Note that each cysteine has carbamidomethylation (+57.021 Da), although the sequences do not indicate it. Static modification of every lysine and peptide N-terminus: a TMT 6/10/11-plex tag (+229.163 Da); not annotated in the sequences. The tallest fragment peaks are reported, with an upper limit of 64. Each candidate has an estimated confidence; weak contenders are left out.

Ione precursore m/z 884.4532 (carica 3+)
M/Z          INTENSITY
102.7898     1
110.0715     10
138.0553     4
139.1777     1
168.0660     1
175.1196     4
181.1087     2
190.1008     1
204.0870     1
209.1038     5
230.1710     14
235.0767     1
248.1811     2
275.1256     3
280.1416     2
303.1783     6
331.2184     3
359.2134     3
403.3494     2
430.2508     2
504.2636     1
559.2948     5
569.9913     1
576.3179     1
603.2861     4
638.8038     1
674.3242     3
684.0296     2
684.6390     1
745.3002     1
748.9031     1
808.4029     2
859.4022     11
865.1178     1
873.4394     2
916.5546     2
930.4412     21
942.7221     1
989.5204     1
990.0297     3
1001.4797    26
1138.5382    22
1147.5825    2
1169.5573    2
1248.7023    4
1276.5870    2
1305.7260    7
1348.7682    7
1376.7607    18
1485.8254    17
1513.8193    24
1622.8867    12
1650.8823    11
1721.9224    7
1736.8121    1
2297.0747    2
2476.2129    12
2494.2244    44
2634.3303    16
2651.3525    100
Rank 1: EAEKFGQGAHHAAGQAGNEAGR, probability 99%
Formula: C106[13C]8H177N35[15N]2O36 | Monoisotopic mass: 2650.3366 Da | Error: +0.4 ppm | Bond coverage: 15 of 21 | Protein match: Suprabasin (SBSN, Q6UWP8) | Species: Homo sapiens | Neutral mass: 2650.338 Da | Order taken from the database: F5-Q7, G14-Q15, G17-E19, A20-G21
Peaks accounted for: 2651.3525: precursor; 1001.4797: y11; 1513.8193: b10; 1138.5382: y12; 930.4412: y10; 1376.7607: b9; 1485.8254: a10; 230.1710: whole tag; 1622.8867: a11; 859.4022: y9; 1650.8823: b11; 110.0715: immonium H; 1348.7682: a9; 1721.9224: b12; 1305.7260: b8; 303.1783: y3; 559.2948: b3; 209.1038: internal-AH; 603.2861: y6; 1248.7023: b7; 175.1196: y1; 331.2184: a1; 359.2134: b1; 674.3242: y7; 275.1256: internal-HH; 280.1416: internal-HAA; 181.1087: internal-AH-CO; 430.2508: b2; 916.5546: b4; 989.5204: b15++; 748.9031: b10-NH3++

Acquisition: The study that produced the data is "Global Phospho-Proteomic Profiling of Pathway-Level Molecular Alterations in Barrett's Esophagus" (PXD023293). The sample is from Homo sapiens. Protein cleavage by trypsin. MS used: Q Exactive HF-X. Peaks come from MaxQuant's processed lists, in which most multiply charged fragments are given as 1+.